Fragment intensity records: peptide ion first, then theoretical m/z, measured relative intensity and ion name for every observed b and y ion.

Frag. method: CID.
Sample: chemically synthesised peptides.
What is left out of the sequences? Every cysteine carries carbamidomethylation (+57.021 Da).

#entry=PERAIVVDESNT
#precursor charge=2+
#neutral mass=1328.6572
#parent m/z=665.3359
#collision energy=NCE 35
# Ion m/z|Relative|annotation
227.103|1|b2
234.108|3|y2
321.140|4|y3
333.700|1|b6²⁺
383.204|7|b3
383.235|7|b7²⁺
440.748|10|b8²⁺
450.183|6|y4
454.241|5|b4
505.269|11|b9²⁺
548.785|11|b10²⁺
552.288|1|y10²⁺
565.210|16|y5
567.325|46|b5
605.807|35|b11²⁺
616.810|1|y11²⁺
664.278|1|y6
666.393|5|b6
763.347|15|y7
765.462|100|b7
876.431|1|y8
880.489|47|b8
947.468|2|y9
1009.531|34|b9
1096.563|26|b10
1103.569|3|y10
1210.606|2|b11
1232.612|1|y11

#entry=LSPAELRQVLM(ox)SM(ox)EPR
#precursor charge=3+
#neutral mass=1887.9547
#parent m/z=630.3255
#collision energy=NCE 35
# Ion m/z|Relative|annotation
201.111|7|y3²⁺
201.123|7|b2
272.172|13|y2
298.176|4|b3
318.145|5|y5²⁺
369.213|3|b4
384.224|1|b7²⁺
391.662|5|y6²⁺
401.214|11|y3
448.204|5|y7²⁺
448.253|5|b8²⁺
497.738|11|y8²⁺
497.788|11|b9²⁺
498.256|11|b5
548.250|5|y4
554.330|14|b10²⁺
561.768|6|y9²⁺
611.340|66|b6
635.282|5|y5
639.818|7|y10²⁺
671.363|7|b12²⁺
696.360|16|y11²⁺
744.881|13|b13²⁺
760.882|19|y12²⁺
767.441|5|b7
782.317|19|y6
809.402|17|b14²⁺
844.927|100|y14²⁺
857.929|7|b15²⁺
888.443|15|y15²⁺
895.401|10|y7
895.500|10|b8
994.470|5|y8
994.568|5|b9
1107.652|1|b10
1122.528|1|y9
1254.688|1|b11
1341.719|1|b12

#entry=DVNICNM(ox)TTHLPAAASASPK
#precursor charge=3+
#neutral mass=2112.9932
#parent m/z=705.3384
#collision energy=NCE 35
# Ion m/z|Relative|annotation
215.103|2|b2
244.166|1|y2
245.137|1|y5²⁺
316.174|1|y7²⁺
329.146|16|b3
331.198|2|y3
351.693|1|y8²⁺
400.219|5|y9²⁺
402.235|1|y4
442.230|11|b4
456.761|1|y10²⁺
489.267|2|y5
525.291|3|y11²⁺
560.304|3|y6
575.814|2|y12²⁺
601.750|5|b10²⁺
602.260|5|b5
626.338|4|y13²⁺
631.341|4|y7
658.292|10|b11²⁺
716.303|1|b6
742.337|2|b13²⁺
756.877|14|y15²⁺
799.431|19|y9
813.374|2|b15²⁺
836.893|100|y16²⁺
856.890|1|b16²⁺
863.339|1|b7
892.409|1|b17²⁺
893.435|29|y17²⁺
912.515|1|y10
935.925|1|b18²⁺
950.456|61|y18²⁺
984.451|1|b19²⁺
1049.574|1|y11
1065.434|1|b9
1150.621|1|y12
1202.493|1|b10
1251.669|1|y13
1315.577|2|b11
1483.667|1|b13

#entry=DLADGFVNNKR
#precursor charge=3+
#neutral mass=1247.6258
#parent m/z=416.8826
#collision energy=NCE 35
# Ion m/z|Relative|annotation
175.119|1|y1
209.132|1|y3²⁺
229.118|12|b2
266.154|1|y4²⁺
300.155|2|b3
303.214|1|y2
315.688|1|y5²⁺
389.222|1|y6²⁺
417.733|1|y7²⁺
472.204|1|b5
475.246|11|y8²⁺
510.765|100|y9²⁺
531.300|1|y4
567.307|1|y10²⁺
619.272|1|b6
630.368|1|y5
718.341|1|b7
777.437|1|y6
832.384|1|b8

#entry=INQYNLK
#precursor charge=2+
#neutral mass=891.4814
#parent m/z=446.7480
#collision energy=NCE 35
# Ion m/z|Relative|annotation
147.113|4|y1
228.134|31|b2
260.197|6|y2
269.155|1|y4²⁺
333.184|3|y5²⁺
356.193|12|b3
374.240|12|y3
390.206|14|y6²⁺
519.256|4|b4
537.303|40|y4
633.299|3|b5
665.362|100|y5
746.383|5|b6
779.405|41|y6